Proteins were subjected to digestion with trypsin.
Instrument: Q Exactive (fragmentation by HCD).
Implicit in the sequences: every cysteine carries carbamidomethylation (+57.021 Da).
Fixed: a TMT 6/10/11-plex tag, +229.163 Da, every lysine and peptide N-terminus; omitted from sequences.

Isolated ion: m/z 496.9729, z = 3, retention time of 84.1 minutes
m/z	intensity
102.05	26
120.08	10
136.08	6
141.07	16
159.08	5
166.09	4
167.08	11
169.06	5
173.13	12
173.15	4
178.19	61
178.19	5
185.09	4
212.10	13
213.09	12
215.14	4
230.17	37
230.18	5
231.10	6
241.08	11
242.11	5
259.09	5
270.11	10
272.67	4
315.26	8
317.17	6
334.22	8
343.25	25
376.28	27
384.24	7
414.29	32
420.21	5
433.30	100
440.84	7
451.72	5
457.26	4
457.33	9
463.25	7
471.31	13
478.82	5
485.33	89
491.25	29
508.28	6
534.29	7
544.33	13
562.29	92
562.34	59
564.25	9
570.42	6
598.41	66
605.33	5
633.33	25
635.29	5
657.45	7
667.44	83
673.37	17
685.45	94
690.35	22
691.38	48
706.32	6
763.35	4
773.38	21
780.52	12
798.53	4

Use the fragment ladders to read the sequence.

Precursor at m/z 496.9729 and 3+, hence neutral mass 1487.897 Da.

We read the y series from the C-terminus, starting from water plus a proton (19.018):
y1 376.28: +357.26 = K(+229.16)
y2 433.30: +57.02 = G
y3 562.34: +129.04 = E
y4 691.38: +129.04 = E
What remains between the final y ion and the whole peptide (MH+)? 797.52 = a gap, left open

b series, N-terminal end first, starting from the mass of a proton (1.007):
b1 343.25: +342.24 = L/I with the terminal +229.16
b2 414.29: +71.04 = A
b3 485.33: +71.04 = A
b4 598.41: +113.08 = L/I
b5 685.45: +87.04 = S
b6 798.53: +113.08 = L/I

Matched to LAALSIEEGK, 1487.896 Da calc. The ladders do not distinguish L from I.

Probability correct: 0.99
Matched peaks: 102.05 -> imm E, 230.17 -> whole tag, 231.10 -> internal EE-CO, 241.08 -> internal EE-H2O, 259.09 -> internal EE, 272.67 -> y3-H2O++, 315.26 -> a1+, 343.25 -> b1+, 376.28 -> y1+, 414.29 -> b2+, 433.30 -> y2+, 457.33 -> a3+, 485.33 -> b3+, 544.33 -> y3-H2O+, 562.34 -> y3+, 570.42 -> a4+, 598.41 -> b4+, 657.45 -> a5+, 667.44 -> b5-H2O+, 673.37 -> y4-H2O+, 685.45 -> b5+, 691.38 -> y4+, 780.52 -> b6-H2O+, 798.53 -> b6+